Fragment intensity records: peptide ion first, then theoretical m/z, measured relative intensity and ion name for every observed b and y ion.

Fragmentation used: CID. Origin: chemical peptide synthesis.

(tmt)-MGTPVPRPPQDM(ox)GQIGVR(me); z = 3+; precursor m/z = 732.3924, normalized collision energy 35
229.658(140) <y4 2+>;
322.198(20) <y6 2+>;
345.224(20) <y3>;
361.211(150) <b1>;
418.232(150) <b2>;
453.229(10) <y8 2+>;
458.309(40) <y4>;
484.781(170) <b7 2+>;
517.258(20) <y9 2+>;
519.280(410) <b3>;
533.307(20) <b8 2+>;
565.785(30) <y10 2+>;
581.834(50) <b9 2+>;
586.367(50) <y5>;
614.311(190) <y11 2+>;
616.333(30) <b4>;
643.389(80) <y6>;
645.863(30) <b10 2+>;
692.362(80) <y12 2+>;
703.377(1000) <b11 2+>;
715.401(350) <b5>;
740.888(20) <y13 2+>;
776.894(30) <b12 2+>;
790.424(520) <y7>;
805.405(20) <b13 2+>;
812.454(50) <b6>;
838.949(280) <y15 2+>;
869.434(130) <b14 2+>;
889.473(100) <y16 2+>;
905.451(40) <y8>;
917.983(470) <y17 2+>;
925.976(90) <b15 2+>;
954.487(90) <b16 2+>;
968.555(30) <b7>;
1004.021(150) <b17 2+>;
1033.510(270) <y9>;
1065.608(10) <b8>;
1130.562(20) <y10>;
1162.660(10) <b9>;
1227.615(90) <y11>

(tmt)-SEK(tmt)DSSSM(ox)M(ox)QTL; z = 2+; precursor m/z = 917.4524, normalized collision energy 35
737.352(200) <b9 2+>;
801.381(600) <b10 2+>;
803.503(200) <b3>;
829.343(200) <y7>;
851.905(1000) <b11 2+>

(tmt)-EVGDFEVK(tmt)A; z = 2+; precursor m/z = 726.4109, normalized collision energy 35
359.213(300) <b1>;
447.313(220) <y2>;
458.281(170) <b2>;
515.303(80) <b3>;
546.381(300) <y3>;
547.308(100) <y8 2+>;
630.330(1000) <b4>;
675.424(100) <y4>;
681.887(680) <b8 2+>;
777.398(90) <b5>;
822.492(840) <y5>;
906.441(270) <b6>;
937.519(70) <y6>;
994.541(270) <y7>;
1005.509(140) <b7>;
1093.609(280) <y8>

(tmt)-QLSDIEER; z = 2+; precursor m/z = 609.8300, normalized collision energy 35
175.119(50) <y1>;
304.162(560) <y2>;
358.229(160) <b1>;
433.204(10) <y3>;
471.313(90) <b2>;
546.288(760) <y4>;
558.345(60) <b3>;
661.315(20) <y5>;
673.372(1000) <b4>;
748.347(80) <y6>;
786.456(180) <b5>;
861.431(150) <y7>;
915.498(650) <b6>;
1044.541(190) <b7>

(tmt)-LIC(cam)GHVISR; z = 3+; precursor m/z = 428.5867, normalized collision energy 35
175.119(50) <y1>;
237.655(10) <y4 2+>;
262.151(50) <y2>;
306.185(110) <y5 2+>;
334.696(40) <y6 2+>;
343.254(40) <b1>;
375.235(510) <y3>;
405.728(1000) <b5 2+>;
414.711(50) <y7 2+>;
455.263(240) <b6 2+>;
456.338(130) <b2>;
471.253(40) <y8 2+>;
474.303(560) <y4>;
511.805(50) <b7 2+>;
555.321(30) <b8 2+>;
611.362(40) <y5>;
616.369(60) <b3>;
668.384(40) <y6>;
673.390(160) <b4>;
810.449(20) <b5>

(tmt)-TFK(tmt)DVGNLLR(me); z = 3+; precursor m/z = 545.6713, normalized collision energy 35
189.135(100) <y1>;
331.218(30) <b1>;
415.303(20) <y3>;
418.276(40) <b3 2+>;
475.789(1000) <b4 2+>;
478.286(40) <b2>;
525.323(90) <b5 2+>;
529.346(30) <y4>;
553.834(40) <b6 2+>;
579.364(30) <y8 2+>;
586.367(70) <y5>;
610.856(510) <b7 2+>;
652.898(220) <y9 2+>;
667.398(670) <b8 2+>;
685.436(370) <y6>;
723.940(450) <b9 2+>;
800.462(20) <y7>

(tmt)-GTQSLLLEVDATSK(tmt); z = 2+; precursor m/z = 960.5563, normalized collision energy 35
287.192(20) <b1>;
376.276(240) <y1>;
388.239(50) <b2>;
463.308(190) <y2>;
489.769(110) <y7 2+>;
516.298(150) <b3>;
546.311(10) <y8 2+>;
564.355(140) <y3>;
602.853(20) <y9 2+>;
603.330(250) <b4>;
635.393(1000) <y4>;
716.414(470) <b5>;
750.419(360) <y5>;
829.498(630) <b6>;
849.488(370) <y6>;
942.582(540) <b7>;
978.531(350) <y7>;
1071.625(470) <b8>;
1091.615(440) <y8>;
1170.693(260) <b9>;
1204.699(330) <y9>;
1285.720(690) <b10>;
1317.783(110) <y10>;
1356.757(100) <b11>;
1404.815(140) <y11>;
1457.805(60) <b12>;
1532.873(30) <y12>;
1544.837(50) <b13>;
1633.921(20) <y13>

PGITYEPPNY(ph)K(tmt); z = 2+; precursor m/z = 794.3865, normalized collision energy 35
268.166(10) <b3>;
369.213(20) <b4>;
376.276(20) <y1>;
464.231(100) <y5 2+>;
532.277(30) <b5>;
661.319(460) <b6>;
733.348(20) <y3>;
745.860(100) <y10 2+>;
758.372(20) <b7>;
830.401(40) <y4>;
927.454(1000) <y5>;
1219.560(20) <y7>

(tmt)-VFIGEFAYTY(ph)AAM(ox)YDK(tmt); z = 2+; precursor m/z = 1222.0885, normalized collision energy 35
376.276(750) <y1>;
476.307(400) <b2>;
491.303(120) <y2>;
589.391(450) <b3>;
644.280(20) <y8 2+>;
646.413(190) <b4>;
654.366(200) <y3>;
725.812(20) <y9 2+>;
761.330(10) <y10 2+>;
775.455(690) <b5>;
801.401(130) <y4>;
834.865(40) <y11 2+>;
872.439(160) <y5>;
899.386(20) <y12 2+>;
922.524(640) <b6>;
927.897(60) <y13 2+>;
943.476(210) <y6>;
984.439(40) <y14 2+>;
993.561(1000) <b7>;
1057.973(70) <y15 2+>;
1156.624(520) <b8>;
1186.505(330) <y7>;
1257.672(240) <b9>;
1287.553(310) <y8>;
1450.616(480) <y9>;
1500.701(110) <b10>;
1521.653(310) <y10>;
1571.739(210) <b11>;
1642.776(240) <b12>;
1668.722(250) <y11>;
1789.811(70) <b13>;
1797.764(30) <y12>;
1854.786(260) <y13>;
1952.874(90) <b14>;
1967.870(100) <y14>

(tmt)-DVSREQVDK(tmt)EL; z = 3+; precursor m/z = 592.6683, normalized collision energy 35
344.203(88) <b4 2+>;
345.197(162) <b1>;
408.724(74) <b5 2+>;
416.753(29) <y5 2+>;
444.266(88) <b2>;
472.754(132) <b6 2+>;
522.288(29) <b7 2+>;
531.298(162) <b3>;
579.801(1000) <b8 2+>;
618.402(574) <y3>;
666.870(59) <y9 2+>;
716.404(485) <y10 2+>;
733.429(250) <y4>;
816.441(29) <b5>;
832.498(103) <y5>;
944.500(29) <b6>;
960.556(44) <y6>;
1089.599(29) <y7>;
1158.595(59) <b8>

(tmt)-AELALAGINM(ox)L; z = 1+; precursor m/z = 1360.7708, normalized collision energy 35
430.250(160) <b2>;
543.334(260) <b3>;
614.371(600) <b4>;
634.323(20) <y6>;
727.455(780) <b5>;
747.407(20) <y7>;
798.492(960) <b6>;
818.444(10) <y8>;
855.514(830) <b7>;
931.528(20) <y9>;
968.598(1000) <b8>;
1060.571(20) <y10>;
1082.641(500) <b9>;
1229.676(280) <b10>

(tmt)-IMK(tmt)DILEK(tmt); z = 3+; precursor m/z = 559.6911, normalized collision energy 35
343.254(47) <b1>;
376.276(233) <y1>;
416.280(140) <b3 2+>;
423.760(93) <y5 2+>;
473.793(1000) <b4 2+>;
474.295(535) <b2>;
505.318(116) <y2>;
530.335(302) <b5 2+>;
586.878(163) <b6 2+>;
602.389(70) <y6 2+>;
618.402(163) <y3>;
651.399(186) <b7 2+>;
667.910(279) <y7 2+>;
731.486(419) <y4>;
846.513(70) <y5>

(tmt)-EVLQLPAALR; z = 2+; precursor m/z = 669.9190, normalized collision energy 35
288.203(20) <y2>;
359.240(550) <y3>;
430.277(150) <y4>;
458.281(480) <b2>;
527.330(460) <y5>;
571.365(360) <b3>;
640.414(310) <y6>;
699.424(780) <b4>;
768.473(420) <y7>;
812.508(1000) <b5>;
881.557(710) <y8>;
909.561(30) <b6>;
980.625(770) <y9>;
1051.635(270) <b8>;
1164.719(180) <b9>